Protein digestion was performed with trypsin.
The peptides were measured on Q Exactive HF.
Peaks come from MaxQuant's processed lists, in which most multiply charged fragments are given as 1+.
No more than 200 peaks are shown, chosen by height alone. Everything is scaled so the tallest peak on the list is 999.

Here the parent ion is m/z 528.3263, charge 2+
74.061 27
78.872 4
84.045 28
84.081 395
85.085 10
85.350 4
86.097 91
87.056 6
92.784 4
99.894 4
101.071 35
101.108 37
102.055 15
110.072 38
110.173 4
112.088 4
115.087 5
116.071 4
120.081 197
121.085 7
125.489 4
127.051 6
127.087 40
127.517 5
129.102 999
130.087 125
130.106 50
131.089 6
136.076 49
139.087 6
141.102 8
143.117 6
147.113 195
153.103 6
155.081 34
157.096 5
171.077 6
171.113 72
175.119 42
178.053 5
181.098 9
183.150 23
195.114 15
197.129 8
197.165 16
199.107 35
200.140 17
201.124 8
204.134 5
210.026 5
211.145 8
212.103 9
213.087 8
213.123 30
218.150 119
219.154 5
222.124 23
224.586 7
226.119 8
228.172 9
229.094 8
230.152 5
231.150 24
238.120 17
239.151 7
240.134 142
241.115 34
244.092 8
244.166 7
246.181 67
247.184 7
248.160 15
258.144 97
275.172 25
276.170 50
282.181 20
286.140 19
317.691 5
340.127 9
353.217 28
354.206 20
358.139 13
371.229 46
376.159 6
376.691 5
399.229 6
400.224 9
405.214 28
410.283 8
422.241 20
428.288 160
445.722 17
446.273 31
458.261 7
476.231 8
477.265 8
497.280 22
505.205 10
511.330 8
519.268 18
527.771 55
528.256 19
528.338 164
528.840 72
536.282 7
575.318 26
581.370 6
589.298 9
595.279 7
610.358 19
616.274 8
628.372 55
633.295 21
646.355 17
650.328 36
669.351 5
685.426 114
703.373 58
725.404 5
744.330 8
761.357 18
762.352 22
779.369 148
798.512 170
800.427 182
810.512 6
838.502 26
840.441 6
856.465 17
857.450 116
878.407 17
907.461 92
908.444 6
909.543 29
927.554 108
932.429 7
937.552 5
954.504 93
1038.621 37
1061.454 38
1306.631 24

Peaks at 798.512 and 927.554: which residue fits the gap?
Observed difference: 129.042. Matching residue: glutamate (E). Residue mass: 129.043.

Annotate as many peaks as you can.
- y1-H2O, 129.10
- K-NH3 immonium, 84.08
- y1, 147.11
- y8, 798.51
- y4, 428.29
- b2-H2O, 240.13
- y1-NH3, 130.09
- y2, 218.15
- y7, 685.43
- y9, 927.55
- b2, 258.14
- L/I immonium, 86.10
- b6, 628.37
- y1-H2O 13C, 130.11
- b3, 371.23
- a1, 101.11
- b2-NH3, 241.12
- b9-H2O^2, 446.27
- b9, 909.54
- E-H2O immonium, 84.05
- b3-H2O, 353.22
- T immonium, 74.06
- b8, 838.50
- b3-NH3, 354.21
- internal-PIA, 282.18
- b6-H2O, 610.36
- y2-H2O, 200.14
- E immonium, 102.06
- K-NH3 immonium 13C, 85.09
- y5-H2O, 511.33
- y2-NH3, 201.12
- y1-NH3 13C, 131.09
- a8, 810.51
- y2 13C, 219.15
- a2, 230.15

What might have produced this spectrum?
1. KELGVTPIAK 0.99

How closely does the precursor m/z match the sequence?
m/z calculated: 528.3266. Resulting error: -0.6 ppm.

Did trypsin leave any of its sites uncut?
The peptide has 1, after K1.

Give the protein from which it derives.
acetyl-CoA C-acetyltransferase (BJF96_g4310, A0A2J8ECN1), residues 272 to 281.

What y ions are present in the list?
y1, y2, y4, y7, y8 and y9.